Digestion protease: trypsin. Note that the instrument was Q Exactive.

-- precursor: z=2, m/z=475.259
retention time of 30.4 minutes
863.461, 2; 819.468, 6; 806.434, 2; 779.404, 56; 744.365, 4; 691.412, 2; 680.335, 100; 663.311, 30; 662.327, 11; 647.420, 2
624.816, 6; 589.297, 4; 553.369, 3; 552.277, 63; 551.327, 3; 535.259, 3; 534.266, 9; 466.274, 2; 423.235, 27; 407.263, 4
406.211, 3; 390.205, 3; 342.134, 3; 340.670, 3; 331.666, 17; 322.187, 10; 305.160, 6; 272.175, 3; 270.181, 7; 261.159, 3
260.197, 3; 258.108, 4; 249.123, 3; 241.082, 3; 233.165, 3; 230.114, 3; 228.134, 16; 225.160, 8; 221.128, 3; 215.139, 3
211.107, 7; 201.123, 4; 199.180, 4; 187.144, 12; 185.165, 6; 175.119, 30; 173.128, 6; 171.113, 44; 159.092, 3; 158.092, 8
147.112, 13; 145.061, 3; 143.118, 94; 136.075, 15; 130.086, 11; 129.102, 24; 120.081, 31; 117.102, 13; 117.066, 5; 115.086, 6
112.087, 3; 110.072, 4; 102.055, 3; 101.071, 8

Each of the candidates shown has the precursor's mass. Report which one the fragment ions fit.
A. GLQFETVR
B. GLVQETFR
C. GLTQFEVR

Answer B: GLVQETFR. Matched b and y ions: 4 for A, 10 for B and 4 for C.

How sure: high
Annotation:
101.071  immonium Q
102.055  immonium E
112.087  immonium R-NH3
120.081  immonium F
143.118  a2
158.092  y1-NH3
171.113  b2
175.119  y1
221.128  int(TF-CO)
228.134  int(VQ)
230.114  int(QE-CO)
249.123  int(TF)
258.108  int(QE)
270.181  b3
305.160  y2-NH3
322.187  y2
331.666  y5-H2O++
340.670  y5++
390.205  y6++
406.211  y3-NH3
423.235  y3
534.266  y4-H2O
552.277  y4
662.327  y5-H2O
663.311  y5-NH3
680.335  y5
779.404  y6